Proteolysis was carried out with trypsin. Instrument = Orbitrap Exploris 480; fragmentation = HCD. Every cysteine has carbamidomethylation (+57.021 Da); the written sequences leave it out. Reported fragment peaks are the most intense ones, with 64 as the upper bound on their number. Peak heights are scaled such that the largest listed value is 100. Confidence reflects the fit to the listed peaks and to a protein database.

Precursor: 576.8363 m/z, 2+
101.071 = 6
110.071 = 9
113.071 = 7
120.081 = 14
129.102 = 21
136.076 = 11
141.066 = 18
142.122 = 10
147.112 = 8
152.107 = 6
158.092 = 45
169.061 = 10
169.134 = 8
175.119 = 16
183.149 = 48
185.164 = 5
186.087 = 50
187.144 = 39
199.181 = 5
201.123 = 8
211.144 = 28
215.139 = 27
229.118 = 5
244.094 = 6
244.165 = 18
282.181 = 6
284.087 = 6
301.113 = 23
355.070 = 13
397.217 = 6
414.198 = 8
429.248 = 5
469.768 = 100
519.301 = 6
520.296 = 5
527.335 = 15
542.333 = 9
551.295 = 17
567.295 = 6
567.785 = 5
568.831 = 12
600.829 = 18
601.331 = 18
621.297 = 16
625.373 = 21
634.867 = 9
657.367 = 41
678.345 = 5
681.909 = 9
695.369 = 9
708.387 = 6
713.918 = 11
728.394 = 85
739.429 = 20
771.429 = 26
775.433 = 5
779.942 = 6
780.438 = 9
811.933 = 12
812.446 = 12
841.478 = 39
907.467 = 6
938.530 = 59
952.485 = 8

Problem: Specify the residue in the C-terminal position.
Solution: Lysine, symbol K.

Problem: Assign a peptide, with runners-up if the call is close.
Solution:
1. LTPLADLNAPK: very high, 99%

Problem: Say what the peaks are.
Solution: y(1)-H2O at 129.10 | y(1) at 147.11 | a(2) at 187.14 | b(2) at 215.14 | y(2) at 244.17 | int(PLA) at 282.18 | int(ADLN) at 414.20 | y(4) at 429.25 | y(9)++ at 469.77 | y(10)++ at 520.30 | y(5) at 542.33 | y(7) at 728.39 | y(8) at 841.48 | y(9) at 938.53

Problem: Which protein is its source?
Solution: Iron(III)-binding periplasmic protein (fbpA, Q1MAH1, Rhizobium johnstonii), residues 309 to 319 (not unique: other genes encoding it, 15).

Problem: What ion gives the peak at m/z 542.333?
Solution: m/z 542.333 = y(5); the last 5 residues (LNAPK), charge 1+.